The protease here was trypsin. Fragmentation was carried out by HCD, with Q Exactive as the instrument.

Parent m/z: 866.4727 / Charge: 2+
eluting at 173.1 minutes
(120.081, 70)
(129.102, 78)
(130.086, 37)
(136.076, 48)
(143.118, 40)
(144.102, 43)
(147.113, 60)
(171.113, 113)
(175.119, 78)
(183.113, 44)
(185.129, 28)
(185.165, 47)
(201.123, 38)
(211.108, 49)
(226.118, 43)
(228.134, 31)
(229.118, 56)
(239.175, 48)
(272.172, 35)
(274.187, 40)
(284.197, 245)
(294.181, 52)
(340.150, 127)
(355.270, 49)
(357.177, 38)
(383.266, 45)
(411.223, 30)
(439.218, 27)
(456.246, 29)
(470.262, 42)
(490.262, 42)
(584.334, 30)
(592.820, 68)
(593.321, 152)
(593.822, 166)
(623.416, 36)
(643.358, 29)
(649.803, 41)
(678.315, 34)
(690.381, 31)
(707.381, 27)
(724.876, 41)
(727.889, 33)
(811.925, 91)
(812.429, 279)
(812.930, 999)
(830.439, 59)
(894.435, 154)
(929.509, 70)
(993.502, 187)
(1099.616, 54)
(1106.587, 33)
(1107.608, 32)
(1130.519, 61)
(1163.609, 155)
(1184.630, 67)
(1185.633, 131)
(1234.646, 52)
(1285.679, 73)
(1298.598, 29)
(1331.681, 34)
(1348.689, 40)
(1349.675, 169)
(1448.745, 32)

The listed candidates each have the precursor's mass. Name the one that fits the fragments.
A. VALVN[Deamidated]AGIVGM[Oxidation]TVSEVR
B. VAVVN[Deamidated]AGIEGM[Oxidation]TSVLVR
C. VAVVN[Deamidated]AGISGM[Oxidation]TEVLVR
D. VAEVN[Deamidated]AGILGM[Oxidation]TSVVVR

A, peptide VALVN[Deamidated]AGIVGM[Oxidation]TVSEVR. A count of matched b and y ions gives 15 for A, 3 for B, 4 for C and 3 for D.

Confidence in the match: 99%
Fragment assignments: 284.20 b3+, 993.50 y9+, 1349.68 y13+, 1163.61 y11+, 894.44 y8+, 171.11 b2+, 175.12 y1+, 1285.68 y13-CH4SO+, 929.51 y9-CH4SO+, 830.44 y8-CH4SO+, 1099.62 y11-CH4SO+, 1234.65 y12+, 355.27 a4+, 383.27 b4+, 490.26 y4+, 724.88 y14++, 143.12 a2+, 274.19 y2+, 357.18 N[Deamidated]AGI internal, 1106.59 y10+, 1107.61 y10+ isotope, 1448.75 y14+, 690.38 y6+